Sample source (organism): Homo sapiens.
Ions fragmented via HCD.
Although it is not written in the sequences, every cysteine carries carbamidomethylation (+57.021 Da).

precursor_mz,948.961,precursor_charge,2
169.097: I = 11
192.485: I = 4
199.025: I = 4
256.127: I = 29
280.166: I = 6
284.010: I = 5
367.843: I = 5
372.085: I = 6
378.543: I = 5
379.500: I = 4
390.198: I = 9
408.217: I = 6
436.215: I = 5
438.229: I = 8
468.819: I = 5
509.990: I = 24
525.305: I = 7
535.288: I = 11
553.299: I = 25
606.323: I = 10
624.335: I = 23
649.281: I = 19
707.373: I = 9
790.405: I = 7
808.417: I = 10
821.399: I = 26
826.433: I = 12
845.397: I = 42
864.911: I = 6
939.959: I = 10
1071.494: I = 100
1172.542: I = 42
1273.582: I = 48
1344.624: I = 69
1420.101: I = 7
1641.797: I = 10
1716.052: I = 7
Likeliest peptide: PASPTVATTPEPVGSDAGDK, probability 0.90
PTMs: none | Matched intensity: 84% | Protein: DNA (cytosine-5)-methyltransferase 3A (DNMT3A, Q9Y6K1) | Residues: 253-272
Matched peaks:
169.097: I = 11 b2
192.485: I = 4 unassigned
199.025: I = 4 unassigned
256.127: I = 29 b3
280.166: I = 6 unassigned
284.010: I = 5 unassigned
367.843: I = 5 unassigned
372.085: I = 6 unassigned
378.543: I = 5 unassigned
379.500: I = 4 unassigned
390.198: I = 9 y4
408.217: I = 6 unassigned
436.215: I = 5 b5-H2O
438.229: I = 8 unassigned
468.819: I = 5 unassigned
509.990: I = 24 unassigned
525.305: I = 7 a6
535.288: I = 11 b6-H2O
553.299: I = 25 b6
606.323: I = 10 b7-H2O
624.335: I = 23 b7
649.281: I = 19 y7
707.373: I = 9 b8-H2O
790.405: I = 7 unassigned
808.417: I = 10 b9-H2O
821.399: I = 26 y17²⁺
826.433: I = 12 b9
845.397: I = 42 y9
864.911: I = 6 y18²⁺
939.959: I = 10 parent-H2O²⁺
1071.494: I = 100 y11
1172.542: I = 42 y12
1273.582: I = 48 y13
1344.624: I = 69 y14
1420.101: I = 7 unassigned
1641.797: I = 10 y17
1716.052: I = 7 unassigned